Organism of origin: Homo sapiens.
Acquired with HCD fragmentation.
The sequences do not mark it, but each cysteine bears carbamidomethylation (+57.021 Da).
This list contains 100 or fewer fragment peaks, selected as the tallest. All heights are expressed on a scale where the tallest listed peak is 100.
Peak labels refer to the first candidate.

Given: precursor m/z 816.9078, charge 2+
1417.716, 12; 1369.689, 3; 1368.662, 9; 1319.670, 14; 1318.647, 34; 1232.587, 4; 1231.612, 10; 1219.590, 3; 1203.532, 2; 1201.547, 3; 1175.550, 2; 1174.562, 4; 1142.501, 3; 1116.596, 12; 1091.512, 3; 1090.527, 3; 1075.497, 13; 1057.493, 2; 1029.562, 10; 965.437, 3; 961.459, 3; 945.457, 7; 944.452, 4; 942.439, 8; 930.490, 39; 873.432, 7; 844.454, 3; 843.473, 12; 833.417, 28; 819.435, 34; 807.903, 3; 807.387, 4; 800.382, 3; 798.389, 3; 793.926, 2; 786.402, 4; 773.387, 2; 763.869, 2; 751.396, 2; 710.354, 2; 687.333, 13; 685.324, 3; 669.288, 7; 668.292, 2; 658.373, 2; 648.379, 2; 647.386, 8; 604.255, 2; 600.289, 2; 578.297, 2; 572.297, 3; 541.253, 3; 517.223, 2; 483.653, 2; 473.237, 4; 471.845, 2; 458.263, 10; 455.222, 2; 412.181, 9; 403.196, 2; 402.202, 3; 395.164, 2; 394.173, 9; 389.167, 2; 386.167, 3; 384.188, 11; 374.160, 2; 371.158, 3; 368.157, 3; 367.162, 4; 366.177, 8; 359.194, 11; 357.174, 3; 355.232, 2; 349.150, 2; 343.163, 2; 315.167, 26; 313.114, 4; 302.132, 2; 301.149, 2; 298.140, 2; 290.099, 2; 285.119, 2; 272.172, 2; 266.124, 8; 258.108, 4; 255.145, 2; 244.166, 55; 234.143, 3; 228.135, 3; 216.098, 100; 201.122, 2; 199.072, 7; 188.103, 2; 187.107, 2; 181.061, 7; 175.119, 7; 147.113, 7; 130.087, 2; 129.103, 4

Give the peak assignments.
147.113 (y1 +K) | 244.166 (y2 +P) | 359.194 (y3 +D) | 458.263 (y4 +V) | 658.373 (y6 +TV) | 843.473 (y8 +GQ) | 930.490 (y9 +S) | 1029.562 (y10 +V) | 1116.596 (y11 +S) | 1231.612 (y12 +D) | 1318.647 (y13 +S) | 1417.716 (y14 +V) | 773.387 (y15^2+ +Q) | 216.098 (b2 +SQ) | 315.167 (b3 +V) | 402.202 (b4 +S) | 517.223 (b5 +D) | 604.255 (b6 +S) | 1175.550 (b12) | 129.103 (y1-H2O) | 130.087 (y1-NH3) | 199.072 (b2-NH3) | 298.140 (b3-NH3) | 384.188 (b4-H2O) | 685.324 (b7-H2O) | 188.103 (a2) | 807.903 (precursor-H2O^2+) | 187.107 (internal VS) | 201.122 (internal TV) | 228.135 (internal QV) | 290.099 (internal SDS) | 389.167 (internal VSDS)

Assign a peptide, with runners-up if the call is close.
#1 SQVSDSVSGQTVVDPK, probability 0.99

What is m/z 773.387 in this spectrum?
mz=773.387; ion=y15^2+; description=the last 15 residues (QVSDSVSGQTVVDPK), charge 2+

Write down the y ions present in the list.
y1, y2, y3, y4, y6, y8, y9, y10, y11, y12, y13, y14 and y15.

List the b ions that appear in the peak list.
b2, b3, b4, b5, b6 and b12.

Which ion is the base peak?
At m/z 216.098: b2, corresponding to the first 2 residues (SQ), charge 1+.